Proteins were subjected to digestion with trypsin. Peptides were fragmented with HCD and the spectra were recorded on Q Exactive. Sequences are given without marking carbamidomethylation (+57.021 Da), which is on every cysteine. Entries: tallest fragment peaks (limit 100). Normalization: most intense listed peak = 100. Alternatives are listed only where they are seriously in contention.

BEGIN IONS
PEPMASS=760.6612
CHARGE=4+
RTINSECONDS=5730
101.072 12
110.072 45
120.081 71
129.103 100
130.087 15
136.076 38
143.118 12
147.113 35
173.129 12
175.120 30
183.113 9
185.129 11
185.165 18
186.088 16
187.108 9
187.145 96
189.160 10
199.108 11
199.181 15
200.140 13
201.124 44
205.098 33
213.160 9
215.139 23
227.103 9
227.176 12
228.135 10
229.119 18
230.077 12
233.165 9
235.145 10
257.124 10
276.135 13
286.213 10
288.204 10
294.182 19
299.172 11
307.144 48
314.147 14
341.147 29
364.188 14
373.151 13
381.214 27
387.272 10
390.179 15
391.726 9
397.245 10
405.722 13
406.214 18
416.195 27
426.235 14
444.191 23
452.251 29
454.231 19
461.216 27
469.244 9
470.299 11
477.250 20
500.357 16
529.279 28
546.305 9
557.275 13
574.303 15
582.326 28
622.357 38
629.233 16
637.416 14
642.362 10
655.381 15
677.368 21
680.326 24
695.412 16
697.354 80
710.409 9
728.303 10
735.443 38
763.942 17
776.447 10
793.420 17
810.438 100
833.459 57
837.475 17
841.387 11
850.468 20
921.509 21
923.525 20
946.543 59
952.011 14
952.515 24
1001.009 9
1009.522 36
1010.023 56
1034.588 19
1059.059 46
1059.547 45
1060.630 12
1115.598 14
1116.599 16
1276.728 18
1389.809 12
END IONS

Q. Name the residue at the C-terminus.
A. Lysine, written K.

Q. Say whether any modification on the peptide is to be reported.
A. Yes, namely a diglycine remnant of ubiquitin on K16.

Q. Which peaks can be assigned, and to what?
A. Imm-H 110.072; Imm-F 120.081; y1-H2O 129.103; y1-NH3 130.087; y1 147.113; a2 201.124; b2 229.119; y2 294.182; PEN internal 341.147; y3-NH3 364.188; y3 381.214; b7 2+ 405.722; y4 452.251; PENI internal 454.231; KPEN internal 469.244; y6 622.357; b6-NH3 680.326; y12 2+ 695.412; b6 697.354; y7 735.443; y13 2+ 763.942; b7 810.438; y14 2+ 837.475; y8 850.468; y9 921.509; b8 923.525; y16 2+ 952.011; y16 2+ iso1 952.515; y17-NH3 2+ 1001.009; y17 2+ 1009.522; y17 2+ iso1 1010.023; y10 1034.588; y18 2+ 1059.059; y19 2+ 1115.598; y11 1276.728; y12 1389.809

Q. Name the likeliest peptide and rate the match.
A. DLKPENILVDNDFHIK[+114.0429]IADLGLASFK, probability 99%
Probably mixed in: FGANAILGVSLAVCK (2+, m/z 760.42): b2 205.098; b3 276.135; y2 307.144; b4 390.179; y3 406.214; b5 461.216; y4 477.250; b6 574.303; y6 677.368; y8 833.459; y9 946.543